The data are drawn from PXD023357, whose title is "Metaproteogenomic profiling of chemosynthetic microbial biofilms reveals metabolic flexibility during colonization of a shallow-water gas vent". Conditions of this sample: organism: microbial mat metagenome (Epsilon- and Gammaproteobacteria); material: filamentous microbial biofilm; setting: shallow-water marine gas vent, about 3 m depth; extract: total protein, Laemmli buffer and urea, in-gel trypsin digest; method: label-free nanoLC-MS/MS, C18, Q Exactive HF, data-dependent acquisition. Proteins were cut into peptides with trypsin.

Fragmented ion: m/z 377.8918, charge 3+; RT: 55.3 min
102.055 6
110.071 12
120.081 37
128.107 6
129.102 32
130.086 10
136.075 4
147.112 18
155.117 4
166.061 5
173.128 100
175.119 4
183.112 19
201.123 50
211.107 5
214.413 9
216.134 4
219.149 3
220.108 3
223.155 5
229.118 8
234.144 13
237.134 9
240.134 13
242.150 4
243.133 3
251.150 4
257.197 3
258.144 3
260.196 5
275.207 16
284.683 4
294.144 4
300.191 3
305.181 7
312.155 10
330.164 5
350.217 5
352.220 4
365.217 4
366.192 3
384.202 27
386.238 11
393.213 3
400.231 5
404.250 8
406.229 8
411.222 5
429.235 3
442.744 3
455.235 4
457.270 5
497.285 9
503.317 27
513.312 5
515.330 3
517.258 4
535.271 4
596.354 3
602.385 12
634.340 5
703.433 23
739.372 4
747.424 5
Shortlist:
#1 TVEVTVVEKK	0.99
Modifications: none; Molecular formula: C50H90N12O17; Theoretical neutral mass: 1130.6547 Da; Explained intensity: 61%; Bonds covered: 8 of 9; Precursor neutral mass: 1130.654 Da; Order not fixed by the main ion series: T1-V2
Interpreted peaks: 147.112: y1+, 275.207: y2+, 404.250: y3+, 503.317: y4+, 602.385: y5+, 703.433: y6+, 352.220: y6++, 201.123: b2+, 330.164: b3+, 429.235: b4+, 129.102: y1-H2O+, 130.086: y1-NH3+, 257.197: y2-H2O+, 386.238: y3-H2O+, 457.270: y8-H2O++, 183.112: b2-H2O+, 312.155: b3-H2O+, 411.222: b4-H2O+, 173.128: a2+, 211.107: int VE-H2O, 229.118: int VE, 240.134: int EK-H2O, 258.144: int EK, 300.191: int VTV, 102.055: imm(E)